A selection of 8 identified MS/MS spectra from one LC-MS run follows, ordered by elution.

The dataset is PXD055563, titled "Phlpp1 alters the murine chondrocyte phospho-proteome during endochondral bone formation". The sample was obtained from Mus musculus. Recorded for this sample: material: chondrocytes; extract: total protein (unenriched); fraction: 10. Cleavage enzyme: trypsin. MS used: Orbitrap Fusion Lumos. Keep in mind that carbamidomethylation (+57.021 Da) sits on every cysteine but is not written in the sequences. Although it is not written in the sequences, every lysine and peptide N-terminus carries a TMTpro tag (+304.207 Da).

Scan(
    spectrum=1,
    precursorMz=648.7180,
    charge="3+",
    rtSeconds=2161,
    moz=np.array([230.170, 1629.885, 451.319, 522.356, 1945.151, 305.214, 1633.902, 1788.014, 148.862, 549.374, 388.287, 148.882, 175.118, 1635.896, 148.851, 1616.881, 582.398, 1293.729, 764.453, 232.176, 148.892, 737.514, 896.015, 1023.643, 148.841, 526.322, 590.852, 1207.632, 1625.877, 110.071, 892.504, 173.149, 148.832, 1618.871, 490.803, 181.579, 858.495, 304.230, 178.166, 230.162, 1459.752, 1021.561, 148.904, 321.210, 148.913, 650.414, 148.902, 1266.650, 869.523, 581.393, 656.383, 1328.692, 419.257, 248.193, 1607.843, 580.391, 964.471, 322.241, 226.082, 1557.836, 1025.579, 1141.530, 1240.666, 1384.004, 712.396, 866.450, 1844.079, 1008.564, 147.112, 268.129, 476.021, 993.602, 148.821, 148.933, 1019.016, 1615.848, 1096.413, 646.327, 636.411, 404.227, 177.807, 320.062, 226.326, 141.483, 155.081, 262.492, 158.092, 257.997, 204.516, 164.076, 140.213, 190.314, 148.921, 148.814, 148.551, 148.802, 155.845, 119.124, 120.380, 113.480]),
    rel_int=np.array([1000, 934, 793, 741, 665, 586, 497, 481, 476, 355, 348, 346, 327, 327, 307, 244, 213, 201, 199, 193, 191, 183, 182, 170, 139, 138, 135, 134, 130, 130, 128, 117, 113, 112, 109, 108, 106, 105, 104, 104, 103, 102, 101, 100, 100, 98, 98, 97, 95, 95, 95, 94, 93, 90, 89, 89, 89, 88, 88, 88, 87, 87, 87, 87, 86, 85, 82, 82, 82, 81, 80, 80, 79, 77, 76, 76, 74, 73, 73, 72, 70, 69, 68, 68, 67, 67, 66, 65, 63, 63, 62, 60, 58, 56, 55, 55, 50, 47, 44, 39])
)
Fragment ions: 305.21 -> intact tag, 451.32 -> y1, 490.80 -> b4++, 522.36 -> y2, 526.32 -> b5++, 650.41 -> y3, 737.51 -> b1, 764.45 -> y4, 1021.56 -> y7, 1207.63 -> y9
Putative IDs:
  KGEGAQ(+0.98)NQAK (95%)
Modified residues: deamidation on Q6
Theoretical neutral mass: 1943.1258 Da
Matched intensity: 19%
From protein: Ribosome-binding protein 1 (Rrbp1, Q99PL5)

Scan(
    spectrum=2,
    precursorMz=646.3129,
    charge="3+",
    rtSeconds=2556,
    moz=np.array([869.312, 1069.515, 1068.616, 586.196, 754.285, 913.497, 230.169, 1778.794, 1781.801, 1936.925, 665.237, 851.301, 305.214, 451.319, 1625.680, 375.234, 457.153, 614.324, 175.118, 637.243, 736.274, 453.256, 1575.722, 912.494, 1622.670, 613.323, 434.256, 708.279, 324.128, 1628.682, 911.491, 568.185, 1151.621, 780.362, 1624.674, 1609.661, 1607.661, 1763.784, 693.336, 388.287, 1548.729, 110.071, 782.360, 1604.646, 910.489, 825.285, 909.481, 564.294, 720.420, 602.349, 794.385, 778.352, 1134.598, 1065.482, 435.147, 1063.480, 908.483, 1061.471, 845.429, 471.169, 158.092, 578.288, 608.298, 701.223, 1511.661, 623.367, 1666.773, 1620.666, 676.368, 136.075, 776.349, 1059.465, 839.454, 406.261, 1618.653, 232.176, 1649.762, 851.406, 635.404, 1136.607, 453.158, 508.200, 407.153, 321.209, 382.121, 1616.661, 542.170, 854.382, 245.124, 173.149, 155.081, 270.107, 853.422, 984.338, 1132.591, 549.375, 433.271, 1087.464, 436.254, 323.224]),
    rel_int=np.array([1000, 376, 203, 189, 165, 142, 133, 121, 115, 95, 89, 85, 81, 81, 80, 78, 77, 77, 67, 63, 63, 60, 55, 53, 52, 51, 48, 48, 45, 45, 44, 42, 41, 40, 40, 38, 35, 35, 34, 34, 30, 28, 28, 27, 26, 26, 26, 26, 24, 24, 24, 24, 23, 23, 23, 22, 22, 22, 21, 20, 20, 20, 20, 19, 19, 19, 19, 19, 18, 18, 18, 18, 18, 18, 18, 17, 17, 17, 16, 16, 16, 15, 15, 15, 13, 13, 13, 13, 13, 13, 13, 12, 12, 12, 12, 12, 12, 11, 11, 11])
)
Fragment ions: 305.21 -> intact tag, 406.26 -> a1, 434.26 -> b1, 457.15 -> y4, 568.19 -> y5-H2O, 586.20 -> y5, 676.37 -> b7++, 701.22 -> y6, 851.30 -> y8-H2O, 869.31 -> y8, 984.34 -> y9, 1068.62 -> b4, 1936.93 -> parent
Putative IDs:
  ESKDPADETEAD with a sodium ion in place of a proton (+21.982 Da); the site is not settled (90%)
From protein: Stathmin (Stmn1, P54227)

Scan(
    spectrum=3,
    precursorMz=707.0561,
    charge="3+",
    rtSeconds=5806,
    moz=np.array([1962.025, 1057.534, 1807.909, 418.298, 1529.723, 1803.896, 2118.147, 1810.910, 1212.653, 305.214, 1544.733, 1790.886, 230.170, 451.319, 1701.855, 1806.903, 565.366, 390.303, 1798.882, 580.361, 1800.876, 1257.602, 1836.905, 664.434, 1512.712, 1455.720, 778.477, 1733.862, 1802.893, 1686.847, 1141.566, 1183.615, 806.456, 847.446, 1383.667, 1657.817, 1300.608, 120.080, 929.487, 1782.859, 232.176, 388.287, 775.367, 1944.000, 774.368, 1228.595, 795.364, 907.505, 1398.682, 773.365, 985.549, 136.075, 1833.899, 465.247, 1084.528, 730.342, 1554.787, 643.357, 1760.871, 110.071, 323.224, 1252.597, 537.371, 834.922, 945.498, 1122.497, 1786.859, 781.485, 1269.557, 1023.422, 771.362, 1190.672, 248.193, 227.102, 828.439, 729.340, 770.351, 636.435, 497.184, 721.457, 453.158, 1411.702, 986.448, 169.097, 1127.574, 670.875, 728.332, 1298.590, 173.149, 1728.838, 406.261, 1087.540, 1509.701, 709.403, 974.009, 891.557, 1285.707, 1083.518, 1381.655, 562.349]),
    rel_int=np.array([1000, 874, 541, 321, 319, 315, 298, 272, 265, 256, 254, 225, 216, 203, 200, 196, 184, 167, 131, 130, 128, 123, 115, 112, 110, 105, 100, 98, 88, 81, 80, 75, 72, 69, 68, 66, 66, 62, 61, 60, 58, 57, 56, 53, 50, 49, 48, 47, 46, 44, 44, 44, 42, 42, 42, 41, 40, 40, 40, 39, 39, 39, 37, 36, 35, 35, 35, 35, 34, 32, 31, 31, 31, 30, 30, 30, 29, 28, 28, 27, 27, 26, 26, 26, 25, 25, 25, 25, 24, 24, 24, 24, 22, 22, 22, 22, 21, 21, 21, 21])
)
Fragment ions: 120.08 -> immonium F, 305.21 -> intact tag, 390.30 -> a1, 418.30 -> b1, 451.32 -> y1, 537.37 -> a2, 562.35 -> y2-H2O, 565.37 -> b2, 580.36 -> y2, 636.44 -> a3, 664.43 -> b3, 709.40 -> y3, 721.46 -> b4, 778.48 -> b5, 806.46 -> y4, 891.56 -> b6, 907.51 -> y5, 1141.57 -> y7, 1212.65 -> b9, 1228.60 -> y8, 1455.72 -> y11, 1554.79 -> y12, 1701.86 -> y13
Putative IDs:
  IFVGGLSPDTPEEK with a sodium ion in place of a proton (+21.982 Da); the site is not settled (90%)
From protein: Heterogeneous nuclear ribonucleoprotein D0 (Hnrnpd, Q60668)

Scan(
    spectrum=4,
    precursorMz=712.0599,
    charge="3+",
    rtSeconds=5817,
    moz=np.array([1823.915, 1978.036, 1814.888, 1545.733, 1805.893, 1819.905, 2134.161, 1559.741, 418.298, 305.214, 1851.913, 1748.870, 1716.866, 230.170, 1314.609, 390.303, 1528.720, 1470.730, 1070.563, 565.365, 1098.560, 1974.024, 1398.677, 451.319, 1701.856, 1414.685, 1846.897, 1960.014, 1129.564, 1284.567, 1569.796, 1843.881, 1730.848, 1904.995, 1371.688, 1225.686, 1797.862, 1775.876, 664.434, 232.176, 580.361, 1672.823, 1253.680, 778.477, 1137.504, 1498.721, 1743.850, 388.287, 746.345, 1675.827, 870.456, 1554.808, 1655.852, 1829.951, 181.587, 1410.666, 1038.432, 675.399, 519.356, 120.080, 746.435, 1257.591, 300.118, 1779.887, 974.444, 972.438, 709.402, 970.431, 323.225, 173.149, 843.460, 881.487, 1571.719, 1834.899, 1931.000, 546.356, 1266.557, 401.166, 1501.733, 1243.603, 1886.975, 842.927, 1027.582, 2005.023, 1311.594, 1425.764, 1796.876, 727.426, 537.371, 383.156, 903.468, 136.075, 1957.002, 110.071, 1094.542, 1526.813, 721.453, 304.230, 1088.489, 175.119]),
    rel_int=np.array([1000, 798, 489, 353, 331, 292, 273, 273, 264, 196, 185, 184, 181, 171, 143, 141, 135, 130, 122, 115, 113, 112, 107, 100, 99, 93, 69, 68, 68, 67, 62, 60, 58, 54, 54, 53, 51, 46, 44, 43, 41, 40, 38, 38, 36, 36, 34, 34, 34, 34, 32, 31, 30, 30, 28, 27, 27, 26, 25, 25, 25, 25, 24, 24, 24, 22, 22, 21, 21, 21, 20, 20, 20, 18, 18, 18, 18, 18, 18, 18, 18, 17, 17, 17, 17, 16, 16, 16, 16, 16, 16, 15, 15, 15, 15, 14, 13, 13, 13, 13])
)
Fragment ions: 120.08 -> immonium F, 305.21 -> intact tag, 390.30 -> a1, 418.30 -> b1, 451.32 -> y1, 537.37 -> a2, 565.37 -> b2, 580.36 -> y2, 664.43 -> b3, 709.40 -> y3, 721.45 -> b4, 778.48 -> b5, 881.49 -> y5, 1129.56 -> y7, 1225.69 -> a9, 1243.60 -> y8, 1253.68 -> b9, 1425.76 -> b11, 1470.73 -> y11, 1526.81 -> a12, 1554.81 -> b12, 1569.80 -> y12, 1716.87 -> y13, 2134.16 -> parent
Putative IDs:
  IFVGGLNPEATEEK plus a sodium ion in place of a proton (+21.982 Da), site not determined (90%)
From protein: Heterogeneous nuclear ribonucleoprotein A/B (Hnrnpab, Q99020)

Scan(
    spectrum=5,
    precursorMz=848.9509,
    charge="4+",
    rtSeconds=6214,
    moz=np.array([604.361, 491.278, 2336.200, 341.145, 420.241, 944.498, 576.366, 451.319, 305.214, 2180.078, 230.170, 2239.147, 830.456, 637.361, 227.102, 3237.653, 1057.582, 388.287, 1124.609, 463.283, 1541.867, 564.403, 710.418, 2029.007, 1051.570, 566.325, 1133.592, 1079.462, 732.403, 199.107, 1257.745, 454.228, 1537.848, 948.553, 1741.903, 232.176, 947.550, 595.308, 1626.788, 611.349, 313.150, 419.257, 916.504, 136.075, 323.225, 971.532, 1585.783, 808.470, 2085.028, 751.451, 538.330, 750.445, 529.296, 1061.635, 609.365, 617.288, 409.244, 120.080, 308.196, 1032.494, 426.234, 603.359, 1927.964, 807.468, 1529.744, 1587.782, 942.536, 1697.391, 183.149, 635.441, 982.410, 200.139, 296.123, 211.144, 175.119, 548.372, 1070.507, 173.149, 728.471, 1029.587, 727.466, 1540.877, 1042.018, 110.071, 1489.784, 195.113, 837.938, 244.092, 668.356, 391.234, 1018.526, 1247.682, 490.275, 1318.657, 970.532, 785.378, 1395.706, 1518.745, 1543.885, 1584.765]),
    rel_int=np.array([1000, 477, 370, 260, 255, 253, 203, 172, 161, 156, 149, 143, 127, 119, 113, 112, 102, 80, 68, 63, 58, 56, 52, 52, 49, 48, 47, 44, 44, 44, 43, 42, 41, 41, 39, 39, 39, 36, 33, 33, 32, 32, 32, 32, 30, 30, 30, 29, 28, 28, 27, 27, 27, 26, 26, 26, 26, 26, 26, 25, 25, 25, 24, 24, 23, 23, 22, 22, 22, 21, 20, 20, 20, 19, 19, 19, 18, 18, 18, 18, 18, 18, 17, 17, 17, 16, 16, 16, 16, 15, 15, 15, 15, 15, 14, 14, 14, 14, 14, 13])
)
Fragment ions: 120.08 -> immonium F, 183.15 -> IP-CO internal, 195.11 -> PP internal, 199.11 -> PE-CO internal, 211.14 -> IP internal, 227.10 -> PE internal, 244.09 -> EN internal, 305.21 -> intact tag, 308.20 -> LPP internal, 341.15 -> PEN internal, 409.24 -> PPLT internal, 420.24 -> b1, 451.32 -> y1, 454.23 -> IPEN internal, 463.28 -> a2, 491.28 -> b2, 576.37 -> a3, 595.31 -> PPLTAD internal, 604.36 -> b3, 611.35 -> y2, 710.42 -> y3, 830.46 -> b5, 916.50 -> a6, 944.50 -> b6, 1029.59 -> a7, 1057.58 -> b7, 1257.75 -> y5, 1741.90 -> y9, 1927.96 -> y11, 2029.01 -> y12, 2239.15 -> y14, 2336.20 -> y15
Putative IDs:
  DAIPENLPPLTADFAEDKDVCK + a sodium ion in place of a proton (+21.982 Da) (site open) (90%)
From protein: Albumin (ALB, P02769)

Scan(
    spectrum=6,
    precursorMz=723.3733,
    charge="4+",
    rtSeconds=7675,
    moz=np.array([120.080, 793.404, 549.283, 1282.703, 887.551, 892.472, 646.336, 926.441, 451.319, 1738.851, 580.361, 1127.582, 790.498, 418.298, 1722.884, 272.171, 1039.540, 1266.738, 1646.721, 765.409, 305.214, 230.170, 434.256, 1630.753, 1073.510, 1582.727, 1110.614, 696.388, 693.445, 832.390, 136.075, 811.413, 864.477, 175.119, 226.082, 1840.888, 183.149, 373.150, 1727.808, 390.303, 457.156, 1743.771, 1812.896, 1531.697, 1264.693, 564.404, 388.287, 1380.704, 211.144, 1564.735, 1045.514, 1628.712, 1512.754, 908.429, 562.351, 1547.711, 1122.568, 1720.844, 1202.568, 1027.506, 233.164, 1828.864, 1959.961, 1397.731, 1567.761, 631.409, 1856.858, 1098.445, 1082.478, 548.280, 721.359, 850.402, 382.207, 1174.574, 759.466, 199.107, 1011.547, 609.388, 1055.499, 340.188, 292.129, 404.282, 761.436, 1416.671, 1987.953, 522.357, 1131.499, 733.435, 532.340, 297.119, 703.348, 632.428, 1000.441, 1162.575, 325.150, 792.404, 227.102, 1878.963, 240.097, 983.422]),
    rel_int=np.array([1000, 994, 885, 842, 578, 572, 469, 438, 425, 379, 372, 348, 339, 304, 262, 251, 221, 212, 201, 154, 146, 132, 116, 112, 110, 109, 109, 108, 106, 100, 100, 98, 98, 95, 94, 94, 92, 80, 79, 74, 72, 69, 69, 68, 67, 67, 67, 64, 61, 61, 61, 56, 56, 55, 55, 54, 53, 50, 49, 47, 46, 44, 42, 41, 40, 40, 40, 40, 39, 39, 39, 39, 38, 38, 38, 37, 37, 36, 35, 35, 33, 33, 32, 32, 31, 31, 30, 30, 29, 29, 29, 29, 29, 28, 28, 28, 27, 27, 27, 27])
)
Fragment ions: 120.08 -> immonium F, 183.15 -> IP-CO internal, 211.14 -> IP internal, 305.21 -> intact tag, 340.19 -> PIE internal, 434.26 -> b1, 451.32 -> y1, 549.28 -> b2, 562.35 -> y2-H2O, 580.36 -> y2, 646.34 -> b3, 693.45 -> y3, 765.41 -> a4, 790.50 -> y4, 793.40 -> b4, 864.48 -> a5, 887.55 -> y5, 892.47 -> b5, 1011.55 -> a6, 1039.54 -> b6, 1416.67 -> b9, 1531.70 -> b10, 1628.71 -> b11-H2O, 1646.72 -> b11, 1720.84 -> y12-H2O, 1738.85 -> y12, 1743.77 -> b12, 1828.86 -> a13, 1856.86 -> b13
Putative IDs:
  EDPFVFIPEDDPLFPPIEK plus a calcium ion in place of two protons (+37.947 Da), site not determined (90%)
From protein: RNA cytosine C(5)-methyltransferase NSUN2 (Nsun2, Q1HFZ0)

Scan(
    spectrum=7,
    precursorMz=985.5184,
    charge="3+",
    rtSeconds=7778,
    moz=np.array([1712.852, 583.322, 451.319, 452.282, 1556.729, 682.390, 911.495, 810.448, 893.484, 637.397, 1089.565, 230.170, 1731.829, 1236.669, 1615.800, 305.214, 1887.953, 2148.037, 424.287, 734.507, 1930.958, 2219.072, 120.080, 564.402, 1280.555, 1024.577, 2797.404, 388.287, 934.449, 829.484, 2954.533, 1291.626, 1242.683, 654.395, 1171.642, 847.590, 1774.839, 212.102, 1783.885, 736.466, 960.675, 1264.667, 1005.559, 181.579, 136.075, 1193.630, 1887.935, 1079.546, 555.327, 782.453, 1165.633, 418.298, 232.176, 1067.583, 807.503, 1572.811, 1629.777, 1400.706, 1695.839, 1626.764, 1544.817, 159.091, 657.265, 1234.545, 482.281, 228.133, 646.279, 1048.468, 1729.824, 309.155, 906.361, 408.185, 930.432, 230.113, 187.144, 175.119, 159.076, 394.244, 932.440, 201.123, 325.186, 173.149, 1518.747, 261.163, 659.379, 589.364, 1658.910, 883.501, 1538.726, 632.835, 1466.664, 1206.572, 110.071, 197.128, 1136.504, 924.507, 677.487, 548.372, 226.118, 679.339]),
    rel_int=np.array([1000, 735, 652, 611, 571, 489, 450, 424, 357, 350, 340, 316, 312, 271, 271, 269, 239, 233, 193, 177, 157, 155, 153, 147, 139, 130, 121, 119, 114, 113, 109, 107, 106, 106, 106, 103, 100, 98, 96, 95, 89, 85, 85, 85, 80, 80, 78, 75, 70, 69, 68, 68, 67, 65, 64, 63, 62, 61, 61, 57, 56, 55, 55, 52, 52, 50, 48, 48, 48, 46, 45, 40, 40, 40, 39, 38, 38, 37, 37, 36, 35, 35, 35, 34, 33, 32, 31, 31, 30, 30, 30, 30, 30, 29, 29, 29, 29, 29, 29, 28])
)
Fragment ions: 120.08 -> immonium F, 159.09 -> immonium W, 201.12 -> IS internal, 212.10 -> PN internal, 228.13 -> VQ internal, 230.11 -> QT internal, 305.21 -> intact tag, 309.16 -> PPN internal, 325.19 -> PNI internal, 424.29 -> a1, 451.32 -> y1, 452.28 -> b1, 555.33 -> a2, 583.32 -> b2, 637.40 -> y2, 646.28 -> PPNISD(+21.98) internal, 654.40 -> a3, 682.39 -> b3, 736.47 -> y3, 782.45 -> a4, 807.50 -> y4, 810.45 -> b4, 883.50 -> a5, 893.48 -> b5-H2O, 911.50 -> b5, 1024.58 -> b6, 1067.58 -> y6, 1171.64 -> b7, 1242.68 -> b8, 1291.63 -> y8, 1518.75 -> y10, 1615.80 -> y11, 1695.84 -> y12-NH3, 1712.85 -> y12, 1783.89 -> y13, 1887.95 -> b14, 1930.96 -> y14, 2148.04 -> b16, 2219.07 -> b17, 2954.53 -> parent
Putative IDs:
  FMVQTIFAPPNISDMEAVWK + a sodium ion in place of a proton (+21.982 Da) (site open) (90%)
From protein: Vesicle-associated membrane protein-associated protein A (Vapa, Q9WV55)

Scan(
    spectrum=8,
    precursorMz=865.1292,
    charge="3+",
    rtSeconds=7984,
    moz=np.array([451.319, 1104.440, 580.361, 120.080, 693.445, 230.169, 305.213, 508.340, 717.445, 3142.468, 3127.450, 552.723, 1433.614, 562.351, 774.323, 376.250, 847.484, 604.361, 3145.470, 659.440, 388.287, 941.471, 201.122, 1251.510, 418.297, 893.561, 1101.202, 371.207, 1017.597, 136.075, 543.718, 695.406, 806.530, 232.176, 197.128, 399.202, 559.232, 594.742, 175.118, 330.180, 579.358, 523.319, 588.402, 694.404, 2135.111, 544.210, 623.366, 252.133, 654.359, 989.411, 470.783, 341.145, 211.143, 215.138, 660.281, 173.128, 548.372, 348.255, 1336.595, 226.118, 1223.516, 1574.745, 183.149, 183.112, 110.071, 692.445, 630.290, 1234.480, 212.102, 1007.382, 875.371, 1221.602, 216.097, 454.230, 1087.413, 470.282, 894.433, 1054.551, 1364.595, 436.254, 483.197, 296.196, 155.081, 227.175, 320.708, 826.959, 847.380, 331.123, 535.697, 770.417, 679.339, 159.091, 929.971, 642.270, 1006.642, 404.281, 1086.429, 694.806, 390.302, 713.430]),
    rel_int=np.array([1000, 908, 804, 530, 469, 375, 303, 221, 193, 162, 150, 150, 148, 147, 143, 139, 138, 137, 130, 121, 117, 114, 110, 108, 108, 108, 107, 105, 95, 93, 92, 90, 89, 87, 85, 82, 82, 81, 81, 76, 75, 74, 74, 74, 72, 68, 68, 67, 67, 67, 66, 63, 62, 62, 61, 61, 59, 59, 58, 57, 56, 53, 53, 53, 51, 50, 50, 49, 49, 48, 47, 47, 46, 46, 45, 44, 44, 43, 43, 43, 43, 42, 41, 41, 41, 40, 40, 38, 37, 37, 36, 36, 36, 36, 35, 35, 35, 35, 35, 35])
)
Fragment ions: 120.08 -> immonium F, 305.21 -> intact tag, 348.26 -> a1, 376.25 -> b1, 451.32 -> y1, 523.32 -> b2, 562.35 -> y2-H2O, 580.36 -> y2, 654.36 -> b3, 693.45 -> y3, 770.42 -> y10++, 806.53 -> y4, 826.96 -> y11++, 941.47 -> b6, 1054.55 -> b7
Putative IDs:
  AFMTADLPNELIELLEK, carrying a calcium ion in place of two protons (+37.947 Da) at an undetermined site (90%)